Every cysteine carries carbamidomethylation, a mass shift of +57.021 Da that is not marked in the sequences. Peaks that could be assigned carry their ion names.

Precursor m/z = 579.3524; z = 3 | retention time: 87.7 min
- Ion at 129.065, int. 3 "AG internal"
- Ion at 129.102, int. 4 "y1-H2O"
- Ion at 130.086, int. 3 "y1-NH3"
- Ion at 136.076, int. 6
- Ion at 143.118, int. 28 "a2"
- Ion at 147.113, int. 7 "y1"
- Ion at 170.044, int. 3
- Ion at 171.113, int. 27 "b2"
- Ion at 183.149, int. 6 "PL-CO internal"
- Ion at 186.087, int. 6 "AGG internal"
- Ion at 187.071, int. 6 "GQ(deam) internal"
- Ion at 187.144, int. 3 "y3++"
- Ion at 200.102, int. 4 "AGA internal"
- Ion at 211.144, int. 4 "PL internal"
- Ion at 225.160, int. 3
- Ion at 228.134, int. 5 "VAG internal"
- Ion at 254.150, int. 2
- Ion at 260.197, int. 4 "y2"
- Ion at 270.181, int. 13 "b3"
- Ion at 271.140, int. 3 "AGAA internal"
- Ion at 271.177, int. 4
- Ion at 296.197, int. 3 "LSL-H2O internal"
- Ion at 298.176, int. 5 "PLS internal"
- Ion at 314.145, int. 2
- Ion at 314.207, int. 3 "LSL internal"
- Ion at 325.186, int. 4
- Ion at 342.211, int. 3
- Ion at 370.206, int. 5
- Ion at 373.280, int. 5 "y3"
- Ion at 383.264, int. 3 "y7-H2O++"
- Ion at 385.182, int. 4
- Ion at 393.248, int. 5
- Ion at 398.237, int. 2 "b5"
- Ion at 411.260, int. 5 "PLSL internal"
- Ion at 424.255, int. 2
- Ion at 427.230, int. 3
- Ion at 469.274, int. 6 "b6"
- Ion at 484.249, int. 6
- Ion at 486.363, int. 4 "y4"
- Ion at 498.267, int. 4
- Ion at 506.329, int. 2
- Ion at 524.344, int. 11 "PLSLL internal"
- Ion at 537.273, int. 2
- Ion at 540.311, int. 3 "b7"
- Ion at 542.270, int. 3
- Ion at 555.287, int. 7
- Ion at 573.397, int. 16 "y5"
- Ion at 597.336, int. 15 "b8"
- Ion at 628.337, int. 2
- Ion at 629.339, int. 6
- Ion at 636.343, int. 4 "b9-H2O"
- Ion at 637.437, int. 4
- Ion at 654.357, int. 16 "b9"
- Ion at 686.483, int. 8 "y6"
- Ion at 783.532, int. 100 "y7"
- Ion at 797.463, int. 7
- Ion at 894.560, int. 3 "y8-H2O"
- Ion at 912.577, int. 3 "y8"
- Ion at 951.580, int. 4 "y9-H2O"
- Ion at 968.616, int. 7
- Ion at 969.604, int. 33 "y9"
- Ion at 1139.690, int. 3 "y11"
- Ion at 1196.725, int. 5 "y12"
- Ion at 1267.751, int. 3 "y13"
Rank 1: AVVAGAAGGIGQ(deam)PLSLLLK (90%)
PTMs: deamidation on Q12
Elemental formula: C79H138N20O23
Theoretical neutral mass: 1735.0244 Da
Precursor error: +6.3 ppm
Intensity explained: 80%
Bonds covered: 16 of 18
Protein: Malate dehydrogenase (SMACR_07106, A0A8S8ZPP0)
Position in protein: 4-22
Protein's organism: Sordaria macrospora

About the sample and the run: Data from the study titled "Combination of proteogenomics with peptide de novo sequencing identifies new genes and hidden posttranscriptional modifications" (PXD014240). Source species: Sordaria macrospora. Sample conditions: strain: R19027 (wild type); genotype: wild type; genome: PRJNA391581; material: mycelium; time: 7 days; medium: BMM liquid medium; method: trypsin digestion, pH 8. Proteins were proteolysed with trypsin.